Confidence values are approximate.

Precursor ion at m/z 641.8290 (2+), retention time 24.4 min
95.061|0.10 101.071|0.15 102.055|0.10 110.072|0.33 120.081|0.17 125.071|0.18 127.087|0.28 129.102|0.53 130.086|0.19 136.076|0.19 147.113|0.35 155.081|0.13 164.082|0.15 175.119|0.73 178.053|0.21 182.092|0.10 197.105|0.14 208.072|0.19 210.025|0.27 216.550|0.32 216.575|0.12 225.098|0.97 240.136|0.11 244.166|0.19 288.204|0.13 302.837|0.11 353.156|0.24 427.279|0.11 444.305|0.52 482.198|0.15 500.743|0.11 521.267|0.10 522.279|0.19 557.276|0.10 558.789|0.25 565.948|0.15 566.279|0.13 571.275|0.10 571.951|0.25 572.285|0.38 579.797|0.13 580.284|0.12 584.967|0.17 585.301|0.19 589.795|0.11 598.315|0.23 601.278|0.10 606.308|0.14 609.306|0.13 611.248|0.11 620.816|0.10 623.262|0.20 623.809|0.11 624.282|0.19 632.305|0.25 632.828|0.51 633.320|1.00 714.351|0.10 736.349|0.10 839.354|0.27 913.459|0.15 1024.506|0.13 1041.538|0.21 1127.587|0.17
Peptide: SHQEELDRLR (0.99)
Calculated mass: 1281.6426 Da | Error: +0.7 ppm | Explained intensity: 43% | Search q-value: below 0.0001 | Source protein: FK506-binding protein 15 (Fkbp15, Q6P9Q6)
Annotated peaks:
  101.071 Imm-Q
  102.055 Imm-E
  110.072 Imm-H
  175.119 y1
  197.105 a2
  225.098 b2
  288.204 y2
  353.156 b3
  427.279 y3-17
  444.305 y3
  482.198 b4
  521.267 y8-17^2
  589.795 y9-17^2
  598.315 y9^2
  611.248 b5
  632.828 precursor-18^2
  633.320 precursor-17^2
  839.354 b7
  1041.538 y8-17

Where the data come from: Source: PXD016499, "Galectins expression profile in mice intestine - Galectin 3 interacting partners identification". Source species: Mus musculus. Recorded for this sample: strain: C57BL/6; material: jejunum enterocytes. Enzyme used for proteolysis: trypsin. Note that fragmentation was by HCD.